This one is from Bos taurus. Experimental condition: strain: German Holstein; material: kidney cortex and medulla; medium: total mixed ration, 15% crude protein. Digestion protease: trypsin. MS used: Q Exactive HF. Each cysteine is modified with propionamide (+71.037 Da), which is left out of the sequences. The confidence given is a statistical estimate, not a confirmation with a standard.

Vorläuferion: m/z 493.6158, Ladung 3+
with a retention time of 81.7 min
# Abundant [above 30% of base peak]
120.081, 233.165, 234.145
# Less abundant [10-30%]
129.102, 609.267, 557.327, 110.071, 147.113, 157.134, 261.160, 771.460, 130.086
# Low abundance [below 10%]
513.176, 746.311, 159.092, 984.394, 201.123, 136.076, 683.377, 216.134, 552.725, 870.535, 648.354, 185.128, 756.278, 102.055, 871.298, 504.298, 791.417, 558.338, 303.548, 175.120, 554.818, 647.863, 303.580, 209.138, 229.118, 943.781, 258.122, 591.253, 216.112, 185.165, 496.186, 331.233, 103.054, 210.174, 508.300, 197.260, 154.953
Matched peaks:
  147.113 y_1
  331.233 y_3
  557.327 y_5
  771.460 y_7
  870.535 y_8
  504.298 y_9^2+
  554.818 y_10^2+
  647.863 y_11^2+
  683.377 y_12^2+
  185.128 b_2
  129.102 y_1-H2O
  130.086 y_1-NH3
  791.417 b_7-H2O
  157.134 a_2
  102.055 imm(E)
  110.071 imm(H)
  159.092 imm(W)
Peptide: IAWTHVTIPEALK (confidence 99%)
PTMs: none; Chemical formula: C70H111N17O18; Calculated mass: 1477.8293 Da; Precursor mass error: -2.5 ppm; Share of listed intensity explained: 32%; Backbone bonds with an ion: 9 of 12; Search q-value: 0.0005; Observed mass: 1477.826 Da